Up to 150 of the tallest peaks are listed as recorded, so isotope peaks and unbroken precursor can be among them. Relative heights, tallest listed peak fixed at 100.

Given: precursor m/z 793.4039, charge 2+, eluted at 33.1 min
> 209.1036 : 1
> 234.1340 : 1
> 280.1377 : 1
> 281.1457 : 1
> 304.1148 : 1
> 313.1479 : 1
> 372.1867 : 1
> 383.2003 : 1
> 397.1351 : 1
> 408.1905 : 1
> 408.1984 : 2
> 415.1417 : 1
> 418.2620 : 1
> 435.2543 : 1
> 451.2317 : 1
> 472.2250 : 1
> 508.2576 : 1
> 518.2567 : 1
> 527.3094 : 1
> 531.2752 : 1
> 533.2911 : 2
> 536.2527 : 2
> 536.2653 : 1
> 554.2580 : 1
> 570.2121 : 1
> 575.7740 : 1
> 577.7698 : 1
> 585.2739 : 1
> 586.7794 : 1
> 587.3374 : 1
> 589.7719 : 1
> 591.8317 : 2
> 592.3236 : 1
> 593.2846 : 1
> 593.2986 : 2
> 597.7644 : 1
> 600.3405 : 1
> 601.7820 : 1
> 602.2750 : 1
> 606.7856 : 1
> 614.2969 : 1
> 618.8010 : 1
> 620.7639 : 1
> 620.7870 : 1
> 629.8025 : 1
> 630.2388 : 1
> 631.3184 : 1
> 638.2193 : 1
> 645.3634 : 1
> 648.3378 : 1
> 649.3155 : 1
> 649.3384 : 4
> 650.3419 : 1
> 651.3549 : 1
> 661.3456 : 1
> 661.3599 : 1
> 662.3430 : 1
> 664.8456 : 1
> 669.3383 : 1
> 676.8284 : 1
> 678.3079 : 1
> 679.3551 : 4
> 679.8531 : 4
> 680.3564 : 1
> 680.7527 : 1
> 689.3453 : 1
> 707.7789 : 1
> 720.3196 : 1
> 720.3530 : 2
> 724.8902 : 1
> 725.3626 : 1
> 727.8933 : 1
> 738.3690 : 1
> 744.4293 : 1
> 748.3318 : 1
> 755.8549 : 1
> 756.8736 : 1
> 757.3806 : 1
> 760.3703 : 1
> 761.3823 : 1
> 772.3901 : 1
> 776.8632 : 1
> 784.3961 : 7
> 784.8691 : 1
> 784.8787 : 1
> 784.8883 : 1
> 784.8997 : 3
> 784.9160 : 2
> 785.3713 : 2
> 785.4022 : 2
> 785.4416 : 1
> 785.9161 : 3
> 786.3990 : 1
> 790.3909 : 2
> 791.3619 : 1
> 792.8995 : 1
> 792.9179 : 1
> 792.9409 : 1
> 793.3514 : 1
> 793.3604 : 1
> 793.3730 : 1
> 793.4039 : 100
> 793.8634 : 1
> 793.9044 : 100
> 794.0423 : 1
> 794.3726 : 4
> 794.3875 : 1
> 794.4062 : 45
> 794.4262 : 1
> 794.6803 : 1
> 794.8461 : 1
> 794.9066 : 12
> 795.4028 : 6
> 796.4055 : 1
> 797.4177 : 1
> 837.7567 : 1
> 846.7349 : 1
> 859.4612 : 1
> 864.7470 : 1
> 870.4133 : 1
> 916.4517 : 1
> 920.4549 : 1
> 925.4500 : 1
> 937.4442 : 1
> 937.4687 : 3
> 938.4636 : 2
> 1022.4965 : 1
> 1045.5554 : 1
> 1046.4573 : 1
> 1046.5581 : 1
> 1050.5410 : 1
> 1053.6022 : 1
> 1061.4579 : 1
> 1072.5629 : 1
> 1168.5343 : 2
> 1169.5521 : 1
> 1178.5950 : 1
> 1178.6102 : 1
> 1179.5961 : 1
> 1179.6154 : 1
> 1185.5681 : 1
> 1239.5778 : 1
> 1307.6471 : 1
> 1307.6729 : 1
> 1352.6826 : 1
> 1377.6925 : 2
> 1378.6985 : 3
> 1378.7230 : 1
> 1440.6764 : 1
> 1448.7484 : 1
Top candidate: HAAQQIFEQDALSK
Reliability: 99%
Modifications: none
Monoisotopic mass: 1584.7896 Da
Intensity explained: 59%
Backbone bonds with an ion: 13 of 13
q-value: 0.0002
Observed mass: 1584.793 Da
Peaks accounted for: y4 at 418.2620 | y5 at 533.2911 | y6 at 661.3456 | y7 at 790.3909 | y8 at 937.4687 | y9 at 1050.5410 | y10 at 1178.6102 | y12 at 1377.6925 | y12++ at 689.3453 | y13 at 1448.7484 | b2 at 209.1036 | b3 at 280.1377 | b4 at 408.1984 | b5 at 536.2527 | b6 at 649.3384 | b8 at 925.4500 | b10 at 1168.5343 | b11 at 1239.5778 | b12 at 1352.6826 | b12++ at 676.8284 | b13++ at 720.3530 | y7-H2O at 772.3901 | b5-H2O at 518.2567 | b6-H2O at 631.3184 | b10-H2O++ at 575.7740 | a5 at 508.2576 | precursor-H2O++ at 784.3961 | precursor-NH3++ at 784.8883 | precursor++ at 793.4039 | b6 M+1 at 650.3419 | y6 M+1 at 662.3430 | precursor++ M+1 at 793.9044 | y8 M+1 at 938.4636 | y10 M+1 at 1179.6154 | y12 M+1 at 1378.6985

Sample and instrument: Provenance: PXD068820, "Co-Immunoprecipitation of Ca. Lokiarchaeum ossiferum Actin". Sample from Candidatus Lokiarchaeum ossiferum. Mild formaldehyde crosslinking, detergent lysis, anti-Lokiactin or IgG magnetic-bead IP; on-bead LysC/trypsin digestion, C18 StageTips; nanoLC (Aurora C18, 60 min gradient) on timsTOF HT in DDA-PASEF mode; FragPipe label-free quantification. Recorded for this sample: material: formaldehyde-crosslinked cell lysate; treatment: IgG beads (control); extract: immunoprecipitation, on-bead digest. Enzyme: trypsin. Acquisition instrument: timsTOF HT.